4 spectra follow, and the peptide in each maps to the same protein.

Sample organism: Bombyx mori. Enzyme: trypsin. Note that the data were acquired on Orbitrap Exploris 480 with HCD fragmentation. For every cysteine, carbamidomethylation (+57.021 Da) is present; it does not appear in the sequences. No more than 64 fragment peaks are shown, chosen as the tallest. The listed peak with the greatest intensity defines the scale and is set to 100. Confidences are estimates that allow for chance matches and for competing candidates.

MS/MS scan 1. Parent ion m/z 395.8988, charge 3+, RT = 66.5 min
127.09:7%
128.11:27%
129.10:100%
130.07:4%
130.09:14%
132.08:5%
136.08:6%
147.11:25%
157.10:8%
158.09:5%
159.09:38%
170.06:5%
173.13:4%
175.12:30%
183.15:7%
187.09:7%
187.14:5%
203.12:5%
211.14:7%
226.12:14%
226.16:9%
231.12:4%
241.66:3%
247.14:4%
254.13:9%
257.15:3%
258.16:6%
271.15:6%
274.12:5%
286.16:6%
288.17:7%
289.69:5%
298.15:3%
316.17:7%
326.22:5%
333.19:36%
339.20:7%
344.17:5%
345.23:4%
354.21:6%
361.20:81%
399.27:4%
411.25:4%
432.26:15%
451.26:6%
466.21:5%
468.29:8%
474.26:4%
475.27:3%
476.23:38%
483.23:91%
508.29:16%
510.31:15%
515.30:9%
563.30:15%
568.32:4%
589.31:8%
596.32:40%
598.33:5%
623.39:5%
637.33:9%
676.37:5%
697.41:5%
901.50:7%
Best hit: GVKPQIMVWK
Confidence: very strong
Marked peaks: a2 129.10, y1-NH3 130.09, y1 147.11, b2 157.10, imm(W) 159.09, b5-NH3++ 247.14, y2-NH3 316.17, y2 333.19, int. PQI 339.20, int. KPQ 354.21, y3 432.26, y7++ 451.26, b5 510.31, y8++ 515.30, y4 563.30, b6 623.39, y7 901.50

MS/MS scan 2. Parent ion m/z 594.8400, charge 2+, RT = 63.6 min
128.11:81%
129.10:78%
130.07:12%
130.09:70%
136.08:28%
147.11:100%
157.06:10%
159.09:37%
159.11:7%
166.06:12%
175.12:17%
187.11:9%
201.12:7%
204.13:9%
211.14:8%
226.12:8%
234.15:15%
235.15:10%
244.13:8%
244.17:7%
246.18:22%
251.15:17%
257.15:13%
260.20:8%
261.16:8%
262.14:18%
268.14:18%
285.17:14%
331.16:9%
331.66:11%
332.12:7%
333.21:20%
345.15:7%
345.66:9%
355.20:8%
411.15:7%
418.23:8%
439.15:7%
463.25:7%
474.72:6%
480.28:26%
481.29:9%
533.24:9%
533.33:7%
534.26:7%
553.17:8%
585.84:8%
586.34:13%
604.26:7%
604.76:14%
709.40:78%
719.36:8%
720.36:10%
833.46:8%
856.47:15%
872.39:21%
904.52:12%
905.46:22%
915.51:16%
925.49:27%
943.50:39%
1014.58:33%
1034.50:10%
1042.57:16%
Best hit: QRPVIDFSVK
Confidence: very strong
Marked peaks: y1-H2O 129.10, y1-NH3 130.09, y1 147.11, int. SV-CO 159.11, int. SV 187.11, y2 246.18, b2-NH3 268.14, b2 285.17, y3 333.21, b6++ 355.20, y4 480.28, b4 481.29, precursor-H2O++ 585.84, precursor-NH3++ 586.34, b6 709.40, b7 856.47, y8 904.52, a8 915.51, b8-H2O 925.49, b8 943.50, a9 1014.58, b9 1042.57

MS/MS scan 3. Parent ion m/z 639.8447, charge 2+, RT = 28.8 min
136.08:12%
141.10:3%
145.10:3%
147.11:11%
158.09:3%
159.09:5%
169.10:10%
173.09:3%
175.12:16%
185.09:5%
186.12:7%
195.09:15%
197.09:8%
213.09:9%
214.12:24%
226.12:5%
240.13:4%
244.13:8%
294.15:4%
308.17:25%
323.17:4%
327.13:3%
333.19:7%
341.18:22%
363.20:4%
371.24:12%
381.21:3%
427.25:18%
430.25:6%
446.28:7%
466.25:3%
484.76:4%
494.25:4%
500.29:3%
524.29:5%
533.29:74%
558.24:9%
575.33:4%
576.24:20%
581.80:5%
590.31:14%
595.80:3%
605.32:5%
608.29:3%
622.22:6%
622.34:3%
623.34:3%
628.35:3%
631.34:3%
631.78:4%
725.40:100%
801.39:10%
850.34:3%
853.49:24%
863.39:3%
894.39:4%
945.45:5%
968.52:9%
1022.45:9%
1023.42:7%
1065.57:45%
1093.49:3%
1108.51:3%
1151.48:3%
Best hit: VNPDKPQEPVR
Confidence: very strong
Marked peaks: y1-NH3 158.09, y1 175.12, int. PD-CO 185.09, a2 186.12, b2-NH3 197.09, int. PD 213.09, b2 214.12, int. PQ 226.12, int. DK 244.13, b3-NH3 294.15, int. NPD 327.13, int. PDK 341.18, y6++ 363.20, y3 371.24, y7++ 427.25, y8++ 484.76, b9-H2O++ 494.25, y4 500.29, y9-H2O++ 524.29, y9++ 533.29, y10-NH3++ 581.80, y10++ 590.31, y5 628.35, y6 725.40, y7 853.49, y8 968.52, y9 1065.57
Another precursor seems to contribute: KQCGSDSSPWK (2+, m/z 640.29): y1 147.11, y2 333.19, y3 430.25, b8 850.34, y8 863.39, y9 1023.42, y10 1151.48

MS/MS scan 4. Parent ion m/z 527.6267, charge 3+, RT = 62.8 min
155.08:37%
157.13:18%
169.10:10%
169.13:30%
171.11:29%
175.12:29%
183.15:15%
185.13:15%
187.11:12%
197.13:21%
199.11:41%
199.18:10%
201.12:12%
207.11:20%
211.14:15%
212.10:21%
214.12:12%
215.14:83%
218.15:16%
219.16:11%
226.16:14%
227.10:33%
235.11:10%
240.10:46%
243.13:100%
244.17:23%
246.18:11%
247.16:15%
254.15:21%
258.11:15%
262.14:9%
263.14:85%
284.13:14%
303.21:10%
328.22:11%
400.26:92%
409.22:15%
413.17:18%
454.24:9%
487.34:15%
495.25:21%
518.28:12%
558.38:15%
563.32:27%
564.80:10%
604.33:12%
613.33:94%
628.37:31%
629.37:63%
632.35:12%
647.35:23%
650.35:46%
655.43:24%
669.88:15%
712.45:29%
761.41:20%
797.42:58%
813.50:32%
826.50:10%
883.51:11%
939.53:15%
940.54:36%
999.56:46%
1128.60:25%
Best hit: LELPEGETGPAAIRK
Confidence: very strong
Marked peaks: a2 215.14, b2 243.13, int. PEG 284.13, y6++ 328.22, y12+++ 409.22, int. PEGE 413.17, y4 487.34, y5 558.38, y11++ 564.80, y12-H2O++ 604.33, y12++ 613.33, y6 655.43, y13++ 669.88, y7 712.45, y8 813.50, y10 999.56, y11 1128.60

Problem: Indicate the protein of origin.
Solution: Methenyltetrahydrofolate synthase domain-containing protein (A0A8R2AK25).

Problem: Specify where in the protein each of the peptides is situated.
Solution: VNPDKPQEPVR (84-94), LELPEGETGPAAIRK (119-133), QRPVIDFSVK (354-363), GVKPQIMVWK (384-393).

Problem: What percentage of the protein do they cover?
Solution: 46 of 477 residues (10%).